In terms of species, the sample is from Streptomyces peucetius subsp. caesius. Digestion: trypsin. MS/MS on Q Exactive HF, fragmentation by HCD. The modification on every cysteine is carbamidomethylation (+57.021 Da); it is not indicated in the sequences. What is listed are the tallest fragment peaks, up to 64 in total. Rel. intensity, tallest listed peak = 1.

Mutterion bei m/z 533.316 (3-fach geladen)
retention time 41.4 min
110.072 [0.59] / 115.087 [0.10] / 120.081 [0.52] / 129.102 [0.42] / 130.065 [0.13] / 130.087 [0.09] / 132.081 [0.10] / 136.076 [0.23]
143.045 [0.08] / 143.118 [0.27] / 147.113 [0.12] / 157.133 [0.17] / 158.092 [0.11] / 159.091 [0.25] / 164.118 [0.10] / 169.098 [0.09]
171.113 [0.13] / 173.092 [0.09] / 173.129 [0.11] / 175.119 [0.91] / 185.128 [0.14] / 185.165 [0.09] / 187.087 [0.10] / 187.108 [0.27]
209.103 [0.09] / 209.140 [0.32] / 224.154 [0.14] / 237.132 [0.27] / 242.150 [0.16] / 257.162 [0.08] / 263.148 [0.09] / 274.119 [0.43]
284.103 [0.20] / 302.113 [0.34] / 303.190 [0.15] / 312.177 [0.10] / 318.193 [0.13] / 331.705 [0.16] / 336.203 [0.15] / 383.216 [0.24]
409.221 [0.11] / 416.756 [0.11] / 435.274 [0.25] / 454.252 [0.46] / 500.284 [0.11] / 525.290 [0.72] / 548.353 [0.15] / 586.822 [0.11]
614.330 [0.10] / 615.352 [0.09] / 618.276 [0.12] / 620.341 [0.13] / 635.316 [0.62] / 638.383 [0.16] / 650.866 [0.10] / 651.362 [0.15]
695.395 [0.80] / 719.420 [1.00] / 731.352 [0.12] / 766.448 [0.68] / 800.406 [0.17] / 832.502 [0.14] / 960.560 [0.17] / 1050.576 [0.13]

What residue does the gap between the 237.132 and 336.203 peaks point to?
The gap comes to 99.071. The residue that fits is valine (V), residue mass 99.068.

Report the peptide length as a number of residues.
17 amino acid residues.

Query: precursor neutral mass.
1596.926 Da, i.e. (m/z − 1.00728) × 3.

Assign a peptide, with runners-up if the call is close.
HVVVIGGGIAGLAAAHR (prob. 99%)

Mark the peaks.
719.420 [b8]; 175.119 [y1]; 695.395 [y7]; 525.290 [y5]; 110.072 [Imm-H]; 454.252 [y4]; 209.140 [a2]; 237.132 [b2]; 143.118 [IG-CO internal]; 435.274 [b4]; 383.216 [y3]; 157.133 [IA-CO internal]; 960.560 [b11]; 638.383 [y6]; 331.705 [b7²⁺]; 242.150 [GIA internal]; 303.190 [b6²⁺]; 336.203 [b3]; 548.353 [b5]; 832.502 [b9]; 185.128 [IA internal]; 318.193 [b3-H2O]; 171.113 [IG internal]; 1050.576 [y12]; 416.756 [b9²⁺]; 158.092 [y1-NH3]; 312.177 [y2]; 209.103 [AH internal]; 263.148 [y5²⁺]

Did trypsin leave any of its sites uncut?
No missed cleavages.